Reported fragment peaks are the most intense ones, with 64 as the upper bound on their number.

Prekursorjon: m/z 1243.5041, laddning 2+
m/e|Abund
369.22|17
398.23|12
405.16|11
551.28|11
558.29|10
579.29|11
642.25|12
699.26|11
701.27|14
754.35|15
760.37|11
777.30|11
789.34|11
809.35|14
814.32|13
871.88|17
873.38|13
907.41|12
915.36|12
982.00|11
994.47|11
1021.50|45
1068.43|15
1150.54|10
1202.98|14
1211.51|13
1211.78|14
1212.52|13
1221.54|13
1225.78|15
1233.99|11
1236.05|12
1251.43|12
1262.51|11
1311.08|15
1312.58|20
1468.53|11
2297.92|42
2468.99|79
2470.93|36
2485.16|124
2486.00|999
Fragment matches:
699.26,y5
915.36,y7 +TD
2297.92,y19
907.41,b8
1211.51,precursor-CH4SO++
2486.00,precursor
Assignment: TSYNLNDVLSEM[Oxidation]GMTDM[Oxidation]FDDR
Est. probability: 35%
Next best: TSYNLNDVLSEMGM[Oxidation]TDM[Oxidation]FDDR, 20%
The doubt is over which residue is modified.
Neutral mass: 2484.994 Da

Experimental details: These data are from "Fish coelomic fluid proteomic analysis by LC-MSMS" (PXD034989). Proteins were digested with trypsin. Acquisition instrument: timsTOF Pro.